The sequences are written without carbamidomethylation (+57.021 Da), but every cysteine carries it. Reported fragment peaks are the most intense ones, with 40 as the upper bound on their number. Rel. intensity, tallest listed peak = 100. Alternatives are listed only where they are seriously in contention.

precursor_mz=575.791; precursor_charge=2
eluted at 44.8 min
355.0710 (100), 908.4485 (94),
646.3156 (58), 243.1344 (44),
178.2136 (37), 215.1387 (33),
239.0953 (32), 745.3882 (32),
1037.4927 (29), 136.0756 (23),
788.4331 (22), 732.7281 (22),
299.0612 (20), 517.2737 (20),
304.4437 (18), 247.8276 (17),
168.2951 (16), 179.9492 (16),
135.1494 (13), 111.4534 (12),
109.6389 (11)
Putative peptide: IEYVENIDR
Probability: 99%
Mods: none
Formula: C50H79N13O18
Share of listed intensity explained: 50%
Backbone bonds with an ion: 5 of 8
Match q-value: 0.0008
Order not shown by the fragments: N6-R9
Ion assignments: Y immonium (136.0756), a2+ (215.1387), b2+ (243.1344), y4+ (517.2737), y5+ (646.3156), y6+ (745.3882), y7+ (908.4485), y8+ (1037.4927)

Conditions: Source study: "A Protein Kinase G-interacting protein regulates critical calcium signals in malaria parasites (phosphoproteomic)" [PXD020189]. Species: Plasmodium berghei ANKA. The study examines how the cGMP-dependent protein kinase PKG controls calcium signals in malaria parasites through its partner protein ICM1. Phosphoproteomic analysis in Plasmodium berghei gametocytes maps a densely phosphorylated ICM1 region whose phosphorylation depends on PKG activity. Recorded for this sample: strain: ANKA. Proteolysis: trypsin. The instrument used was Orbitrap Fusion Lumos.